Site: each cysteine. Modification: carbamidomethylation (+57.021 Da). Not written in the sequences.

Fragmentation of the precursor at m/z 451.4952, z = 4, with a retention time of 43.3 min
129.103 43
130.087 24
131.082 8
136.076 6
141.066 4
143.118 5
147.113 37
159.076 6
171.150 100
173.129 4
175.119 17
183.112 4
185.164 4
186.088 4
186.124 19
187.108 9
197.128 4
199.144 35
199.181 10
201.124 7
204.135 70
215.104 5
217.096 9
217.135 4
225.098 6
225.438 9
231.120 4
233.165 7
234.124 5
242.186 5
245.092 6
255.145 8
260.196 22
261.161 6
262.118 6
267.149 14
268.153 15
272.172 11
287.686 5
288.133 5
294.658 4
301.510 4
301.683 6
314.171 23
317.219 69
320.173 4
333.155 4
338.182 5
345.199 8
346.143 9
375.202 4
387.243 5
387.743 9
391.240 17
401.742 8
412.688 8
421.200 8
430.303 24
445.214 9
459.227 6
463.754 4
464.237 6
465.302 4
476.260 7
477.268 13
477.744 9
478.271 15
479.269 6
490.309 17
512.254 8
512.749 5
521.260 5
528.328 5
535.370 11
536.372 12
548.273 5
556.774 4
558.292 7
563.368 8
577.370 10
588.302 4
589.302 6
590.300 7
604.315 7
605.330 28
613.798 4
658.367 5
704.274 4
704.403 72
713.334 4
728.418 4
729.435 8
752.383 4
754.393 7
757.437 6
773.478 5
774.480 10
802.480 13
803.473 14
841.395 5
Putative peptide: FNKHADQLSANFLLGK, probability 99%
Modifications: none
Precursor error: +2.3 ppm
Backbone bonds with an ion: 11 of 15
Order not fixed by the main ion series: F1-N2, K3-D6
Labelled peaks: 204.135 is y2 | 317.219 is y3 | 129.103 is y1-H2O | 147.113 is y1 | 130.087 is y1-NH3 | 430.303 is y4 | 186.124 is y2-H2O | 577.370 is y5 | 187.108 is y2-NH3 | 477.744 is b8++ | 421.200 is b7++ | 512.254 is b9-H2O++ | 412.688 is b7-NH3++ | 262.118 is b2 | 245.092 is b2-NH3 | 521.260 is b9++ | 234.124 is a2 | 512.749 is b9-NH3++ | 841.395 is b7 | 613.798 is b11++ | 713.334 is b6 | 556.774 is b10++ | 375.202 is internal NFL | 333.155 is internal ANF
Probably co-isolated: VVVDVMLK [z=2] - 199.144 is b2 | 260.196 is y2 | 391.240 is y3 | 490.309 is y4 | 605.330 is y5 | 704.403 is y6 | 803.473 is y7

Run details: The sample was prepared from Streptomyces peucetius subsp. caesius. Enzymatic digestion was performed using trypsin. Mass spectrometer: Q Exactive HF. Fragmentation method: HCD.